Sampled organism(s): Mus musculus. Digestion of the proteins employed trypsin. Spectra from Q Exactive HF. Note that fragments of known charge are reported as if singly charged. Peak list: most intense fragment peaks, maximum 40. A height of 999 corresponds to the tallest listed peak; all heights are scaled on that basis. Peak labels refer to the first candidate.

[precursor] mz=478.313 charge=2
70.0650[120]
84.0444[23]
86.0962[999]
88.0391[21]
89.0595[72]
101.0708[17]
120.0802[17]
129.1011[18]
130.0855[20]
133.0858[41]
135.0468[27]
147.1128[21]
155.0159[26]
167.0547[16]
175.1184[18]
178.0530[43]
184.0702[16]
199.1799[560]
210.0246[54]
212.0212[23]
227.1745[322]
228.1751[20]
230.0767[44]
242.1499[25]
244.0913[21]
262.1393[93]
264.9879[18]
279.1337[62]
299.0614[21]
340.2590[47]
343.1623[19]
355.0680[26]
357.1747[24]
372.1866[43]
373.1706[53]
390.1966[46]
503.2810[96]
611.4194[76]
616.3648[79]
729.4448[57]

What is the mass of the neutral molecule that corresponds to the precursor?
The expression (m/z − 1.00728) × 2 evaluates to 954.611 Da.

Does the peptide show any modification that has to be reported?
None.

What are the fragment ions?
147.1128 is y1, 262.1393 is y2, 390.1966 is y3, 503.2810 is y4, 616.3648 is y5, 729.4448 is y6, 227.1745 is b2, 340.2590 is b3, 129.1011 is y1-H2O, 130.0855 is y1-NH3, 372.1866 is y3-H2O, 373.1706 is y3-NH3, 199.1799 is a2, 242.1499 is int(LQ), 244.0913 is int(QD), 357.1747 is int(LQD), 84.0444 is imm(Q-NH3), 86.0962 is imm(L/I), 88.0391 is imm(D), 101.0708 is imm(Q), 228.1751 is b2 iso1

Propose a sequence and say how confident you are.
LLLLLQDK
Estimated confidence: very strong, 99%
Runners-up: none in contention

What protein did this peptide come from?
Outer dense fiber protein 2 (Odf2, A3KGV1), residues 307 to 314; number of other genes with the same peptide: 1.